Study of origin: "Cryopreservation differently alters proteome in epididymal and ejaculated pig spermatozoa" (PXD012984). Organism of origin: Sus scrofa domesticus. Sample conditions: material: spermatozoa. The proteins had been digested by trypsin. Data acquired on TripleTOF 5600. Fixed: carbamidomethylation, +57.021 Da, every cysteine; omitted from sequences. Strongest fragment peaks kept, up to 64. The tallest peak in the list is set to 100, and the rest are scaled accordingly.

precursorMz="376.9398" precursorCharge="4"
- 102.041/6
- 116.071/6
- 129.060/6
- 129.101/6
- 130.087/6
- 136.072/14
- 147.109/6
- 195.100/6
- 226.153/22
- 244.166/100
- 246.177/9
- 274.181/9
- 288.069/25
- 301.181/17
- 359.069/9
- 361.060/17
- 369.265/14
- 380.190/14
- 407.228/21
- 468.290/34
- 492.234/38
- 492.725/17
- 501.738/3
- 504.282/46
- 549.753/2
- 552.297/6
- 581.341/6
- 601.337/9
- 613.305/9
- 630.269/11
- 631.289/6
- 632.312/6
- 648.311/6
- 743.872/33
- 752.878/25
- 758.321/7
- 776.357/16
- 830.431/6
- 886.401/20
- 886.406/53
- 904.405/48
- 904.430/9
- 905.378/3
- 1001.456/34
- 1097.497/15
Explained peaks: [(129.101, "y1-H2O"), (130.087, "y1-NH3"), (226.153, "y2-H2O"), (244.166, "y2"), (380.190, "b3"), (407.228, "y3"), (492.234, "b8-H2O++"), (492.725, "b8-NH3++"), (504.282, "y4"), (549.753, "b9++"), (601.337, "y5"), (631.289, "b10++"), (776.357, "b6"), (886.401, "b7-H2O"), (904.405, "b7"), (1001.456, "b8")]
Peptide matches:
1) ELHMHQQPPYPK	99%
Modified residues: none
Monoisotopic mass: 1503.7293 Da
Error: +0.5 ppm
Explained intensity: 52%
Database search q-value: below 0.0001
Observed mass: 1503.730 Da
Order taken from the database: E1-H3, M4-Q6, P11-K12